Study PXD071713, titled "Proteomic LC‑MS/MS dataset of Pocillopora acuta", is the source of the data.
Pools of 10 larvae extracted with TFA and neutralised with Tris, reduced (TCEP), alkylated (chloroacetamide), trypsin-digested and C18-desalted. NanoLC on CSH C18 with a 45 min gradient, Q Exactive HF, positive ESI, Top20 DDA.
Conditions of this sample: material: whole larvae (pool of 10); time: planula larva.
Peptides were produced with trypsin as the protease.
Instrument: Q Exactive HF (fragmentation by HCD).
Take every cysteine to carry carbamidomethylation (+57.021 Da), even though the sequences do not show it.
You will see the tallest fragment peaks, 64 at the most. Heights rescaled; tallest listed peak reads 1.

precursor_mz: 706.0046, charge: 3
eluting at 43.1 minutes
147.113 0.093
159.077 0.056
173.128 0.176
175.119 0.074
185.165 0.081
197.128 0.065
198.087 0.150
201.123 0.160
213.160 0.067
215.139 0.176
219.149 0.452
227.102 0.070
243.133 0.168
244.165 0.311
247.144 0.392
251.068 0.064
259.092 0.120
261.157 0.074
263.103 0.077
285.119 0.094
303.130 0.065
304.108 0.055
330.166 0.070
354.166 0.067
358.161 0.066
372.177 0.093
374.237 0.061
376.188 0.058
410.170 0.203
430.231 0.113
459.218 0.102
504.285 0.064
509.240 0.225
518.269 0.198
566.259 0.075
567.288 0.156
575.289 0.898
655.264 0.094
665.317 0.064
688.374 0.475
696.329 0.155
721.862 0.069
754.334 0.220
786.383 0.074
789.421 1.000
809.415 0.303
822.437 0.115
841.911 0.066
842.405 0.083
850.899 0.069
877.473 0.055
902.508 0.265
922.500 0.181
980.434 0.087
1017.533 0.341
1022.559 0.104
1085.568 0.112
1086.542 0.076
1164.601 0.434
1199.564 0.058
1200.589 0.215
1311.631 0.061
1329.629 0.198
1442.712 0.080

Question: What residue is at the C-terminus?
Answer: Lysine, written K.

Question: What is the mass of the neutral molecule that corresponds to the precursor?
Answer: Neutral mass: 2114.992 Da; formula: (m/z − 1.00728) × 3.

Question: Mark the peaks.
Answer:
147.113	y1+
244.165	y2+
430.231	y4+
567.288	y5+
696.329	y6+
809.415	y7+
922.500	y8+
1085.568	y9+
1200.589	y10+
1329.629	y11+
665.317	y11++
1442.712	y12+
721.862	y12++
786.383	y13++
850.899	y14++
303.130	b4+
1311.631	y11-H2O+
198.087	b3-H2O+
285.119	b4-H2O+
330.166	SLE internal
354.166	LEE-H2O internal
358.161	LED internal
372.177	LEE internal

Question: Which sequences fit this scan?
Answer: GSASLEELEDYILEHGEPK
Conf.: almost certain

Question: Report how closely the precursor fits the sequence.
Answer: Theory gives m/z 706.0075; the error is then -4.2 ppm.

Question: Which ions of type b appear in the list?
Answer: b4.

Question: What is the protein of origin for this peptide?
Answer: Xylose isomerase (pdam_00008864, A0A3M6TK47, Pocillopora damicornis), residues 375 to 393; the same sequence is also encoded elsewhere (other genes: 1).